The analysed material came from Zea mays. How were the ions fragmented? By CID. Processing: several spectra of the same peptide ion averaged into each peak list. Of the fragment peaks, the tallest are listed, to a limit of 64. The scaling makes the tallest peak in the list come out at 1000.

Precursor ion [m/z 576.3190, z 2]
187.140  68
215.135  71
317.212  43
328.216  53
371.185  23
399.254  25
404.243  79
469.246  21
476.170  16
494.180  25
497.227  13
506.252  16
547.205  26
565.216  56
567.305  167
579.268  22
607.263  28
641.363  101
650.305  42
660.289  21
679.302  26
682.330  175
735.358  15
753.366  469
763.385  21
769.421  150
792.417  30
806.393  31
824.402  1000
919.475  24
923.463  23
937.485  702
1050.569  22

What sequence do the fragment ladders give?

The neutral mass is 1150.623 Da for the 2+ precursor at m/z 576.3190.

y series | from C-terminus | start H2O + H+ (19.018):
y ion 317.212: +298.194 = a gap (residues unknown)
y ion 404.243: +87.031 = S
y ion 567.305: +163.062 = Y
y ion 682.330: +115.025 = D
y ion 753.366: +71.036 = A
y ion 824.402: +71.036 = A
y ion 937.485: +113.083 = L/I
y ion 1050.569: +113.084 = L/I
Spacing between the final y ion and MH+: 101.06 = T

b-ion series, N-terminus onward, starting at 1.007 (a proton):
b2 215.135: +214.128 = tentatively L/I + T, order unknown
b3 328.216: +113.081 = L/I
b4 399.254: +71.038 = A

These singly charged ions give only part of the sequence: TLLAADYS[298.194 Da]. Leu and Ile weigh the same, so both are written L.

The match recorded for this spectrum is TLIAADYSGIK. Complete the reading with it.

GIK accounts for the 298.194 gap (calc. 298.200).
Whole peptide: calculated 1150.623 Da, measured 1150.623.

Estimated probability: 0.99
Ions assigned: [(824.402, "y_8"), (937.485, "y_9"), (753.366, "y_7"), (682.330, "y_6"), (567.305, "y_5"), (404.243, "y_4"), (215.135, "b_2"), (187.140, "a_2"), (328.216, "b_3"), (317.212, "y_3"), (806.393, "y_8-18"), (399.254, "b_4"), (919.475, "y_9-18"), (371.185, "int. IAAD"), (1050.569, "y_10"), (469.246, "y_9(2+)"), (735.358, "y_7-18")]